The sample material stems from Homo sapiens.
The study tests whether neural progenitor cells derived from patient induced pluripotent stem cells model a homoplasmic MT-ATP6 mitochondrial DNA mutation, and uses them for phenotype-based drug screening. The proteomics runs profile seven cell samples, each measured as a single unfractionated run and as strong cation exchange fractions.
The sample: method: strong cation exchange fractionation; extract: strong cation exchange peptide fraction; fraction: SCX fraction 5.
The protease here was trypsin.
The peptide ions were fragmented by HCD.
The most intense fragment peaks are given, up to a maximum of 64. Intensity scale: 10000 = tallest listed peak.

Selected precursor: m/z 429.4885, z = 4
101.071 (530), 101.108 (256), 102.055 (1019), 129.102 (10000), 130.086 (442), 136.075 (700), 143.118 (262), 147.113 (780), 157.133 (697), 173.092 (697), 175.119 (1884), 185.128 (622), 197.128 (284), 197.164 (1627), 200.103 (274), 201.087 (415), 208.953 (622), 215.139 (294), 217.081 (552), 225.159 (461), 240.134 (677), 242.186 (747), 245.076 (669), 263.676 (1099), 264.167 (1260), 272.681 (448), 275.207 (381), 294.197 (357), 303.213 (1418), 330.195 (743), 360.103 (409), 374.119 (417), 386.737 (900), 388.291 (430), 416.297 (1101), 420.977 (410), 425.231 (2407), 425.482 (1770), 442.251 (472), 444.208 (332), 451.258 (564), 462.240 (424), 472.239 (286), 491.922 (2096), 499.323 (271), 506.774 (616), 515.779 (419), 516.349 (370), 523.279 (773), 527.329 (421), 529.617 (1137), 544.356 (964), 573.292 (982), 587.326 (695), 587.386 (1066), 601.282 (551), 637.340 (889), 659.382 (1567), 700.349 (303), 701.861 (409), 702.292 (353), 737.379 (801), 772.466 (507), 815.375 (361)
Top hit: KIAEKDEELDQLKR
Conf.: about even
Other contenders: KIAEKDEEIDQLKR (about even)
Observed mass: 1713.925 Da
Peaks accounted for for the first candidate: 101.071 [immonium Q], 101.108 [a1], 102.055 [immonium E], 157.133 [IA-CO internal], 173.092 [AE-CO internal], 175.119 [y1], 185.128 [IA internal], 201.087 [AE internal], 217.081 [DE-CO internal], 225.159 [b2-NH3], 242.186 [b2], 245.076 [DE internal], 264.167 [y4-NH3++], 272.681 [y4++], 303.213 [y2], 330.195 [y5++], 374.119 [DEE internal], 386.737 [y6++], 416.297 [y3], 425.231 [y10+++], 442.251 [y7-H2O++], 444.208 [AEKD internal], 451.258 [y7++], 472.239 [b8++], 491.922 [y12+++], 506.774 [y8-H2O++], 515.779 [y8++], 527.329 [y4-NH3], 529.617 [y13+++], 544.356 [y4], 573.292 [y9++], 637.340 [y10++], 659.382 [y5], 701.861 [y11++], 737.379 [y12++], 772.466 [y6]